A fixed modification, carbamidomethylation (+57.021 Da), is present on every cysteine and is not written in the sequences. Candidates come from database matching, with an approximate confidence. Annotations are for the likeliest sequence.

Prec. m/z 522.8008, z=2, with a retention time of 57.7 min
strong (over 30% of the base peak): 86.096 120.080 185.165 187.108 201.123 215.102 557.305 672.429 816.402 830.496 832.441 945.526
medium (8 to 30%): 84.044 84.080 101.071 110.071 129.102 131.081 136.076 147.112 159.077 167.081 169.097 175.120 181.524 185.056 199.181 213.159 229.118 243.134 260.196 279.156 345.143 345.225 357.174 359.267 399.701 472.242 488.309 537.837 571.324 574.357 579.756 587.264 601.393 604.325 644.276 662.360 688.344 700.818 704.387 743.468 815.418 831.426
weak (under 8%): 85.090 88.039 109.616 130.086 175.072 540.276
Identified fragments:
immonium E-H2O: 84.044
immonium K-NH3: 84.080
immonium L/I: 86.096
immonium D: 88.039
y1-H2O: 129.102
y1-NH3: 130.086
y1: 147.112
a2: 187.108
b2: 215.102
y2: 260.196
int. DSAA: 345.143
y3: 359.267
y4: 488.309
y5: 601.393
y6: 672.429
y7: 743.468
y8: 830.496
y9: 945.526
Top hit: VDSAALEVLK - 99%
Elemental formula: C46H81N11O16
Calculated monoisotopic mass: 1043.5863 Da
Intensity explained: 41%
Order taken from the database: none

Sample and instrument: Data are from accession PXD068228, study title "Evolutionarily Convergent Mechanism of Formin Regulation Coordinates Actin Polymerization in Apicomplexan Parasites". organism=Toxoplasma gondii ME49. The sample: strain: ME49; extract: in-gel tryptic digest. The proteins were cleaved with trypsin. The peptides were measured on Orbitrap Eclipse.